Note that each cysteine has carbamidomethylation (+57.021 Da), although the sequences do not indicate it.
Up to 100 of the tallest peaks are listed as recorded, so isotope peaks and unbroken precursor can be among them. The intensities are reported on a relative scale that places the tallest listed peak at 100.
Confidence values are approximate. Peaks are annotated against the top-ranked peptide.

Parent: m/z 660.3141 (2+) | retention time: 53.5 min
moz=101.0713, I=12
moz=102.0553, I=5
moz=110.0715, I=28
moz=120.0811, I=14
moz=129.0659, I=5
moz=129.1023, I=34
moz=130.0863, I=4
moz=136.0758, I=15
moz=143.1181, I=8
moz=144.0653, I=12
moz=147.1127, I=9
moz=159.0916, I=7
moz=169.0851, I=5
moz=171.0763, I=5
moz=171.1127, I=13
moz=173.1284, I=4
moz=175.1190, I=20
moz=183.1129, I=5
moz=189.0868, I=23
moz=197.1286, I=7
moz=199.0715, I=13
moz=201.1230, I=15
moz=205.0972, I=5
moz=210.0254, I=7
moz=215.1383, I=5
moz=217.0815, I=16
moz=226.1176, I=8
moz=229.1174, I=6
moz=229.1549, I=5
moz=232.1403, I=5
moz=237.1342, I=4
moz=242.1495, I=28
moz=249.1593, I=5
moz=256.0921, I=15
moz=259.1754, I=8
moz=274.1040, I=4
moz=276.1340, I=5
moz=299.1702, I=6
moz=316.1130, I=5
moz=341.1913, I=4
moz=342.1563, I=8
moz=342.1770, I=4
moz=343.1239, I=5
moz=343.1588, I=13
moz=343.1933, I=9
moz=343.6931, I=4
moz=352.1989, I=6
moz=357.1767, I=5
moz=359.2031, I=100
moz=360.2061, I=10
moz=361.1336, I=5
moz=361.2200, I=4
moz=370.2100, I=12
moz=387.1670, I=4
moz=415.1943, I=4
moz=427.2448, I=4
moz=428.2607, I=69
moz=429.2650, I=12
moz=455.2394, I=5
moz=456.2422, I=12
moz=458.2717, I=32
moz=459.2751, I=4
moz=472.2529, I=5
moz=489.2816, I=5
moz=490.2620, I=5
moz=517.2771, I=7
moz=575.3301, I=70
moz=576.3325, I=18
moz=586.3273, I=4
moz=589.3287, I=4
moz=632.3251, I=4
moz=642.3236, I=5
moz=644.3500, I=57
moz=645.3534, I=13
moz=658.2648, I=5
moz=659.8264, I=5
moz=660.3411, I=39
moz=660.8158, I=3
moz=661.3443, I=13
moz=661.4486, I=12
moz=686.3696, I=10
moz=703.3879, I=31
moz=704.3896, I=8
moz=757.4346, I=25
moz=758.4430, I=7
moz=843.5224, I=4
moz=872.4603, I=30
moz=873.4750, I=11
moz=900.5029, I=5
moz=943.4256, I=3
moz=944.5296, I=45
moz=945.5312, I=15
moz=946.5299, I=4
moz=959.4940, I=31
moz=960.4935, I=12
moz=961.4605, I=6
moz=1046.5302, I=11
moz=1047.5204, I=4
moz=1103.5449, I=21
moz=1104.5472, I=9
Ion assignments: 175.1190 [y1] | 359.2031 [y3] | 458.2717 [y4] | 644.3500 [y5] | 757.4346 [y6] | 872.4603 [y7] | 959.4940 [y8] | 1046.5302 [y9] | 1103.5449 [y10] | 217.0815 [b2] | 274.1040 [b3] | 361.1336 [b4] | 341.1913 [y3-18] | 342.1770 [y3-17] | 199.0715 [b2-18] | 256.0921 [b3-18] | 343.1239 [b4-18] | 658.2648 [b7-18] | 189.0868 [a2] | 415.1943 [int(N[Deamidated]LW)] | 159.0916 [imm W] | 360.2061 [y3 isotope] | 459.2751 [y4 isotope] | 645.3534 [y5 isotope] | 758.4430 [y6 isotope] | 960.4935 [y8 isotope] | 1104.5472 [y10 isotope]
Assignment: DTGSSN[Deamidated]LWVPSR (firm)
Error: -1.3 ppm
Source protein: Napsin-A (NAPSA, O96009)

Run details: Taxonomy: Homo sapiens. Recorded for this sample: material: lung tissue; clinical group: lung adenocarcinoma tumor; method: nanoLC-MS/MS, Q Exactive Plus, data-dependent, label-free. Fragmented by HCD.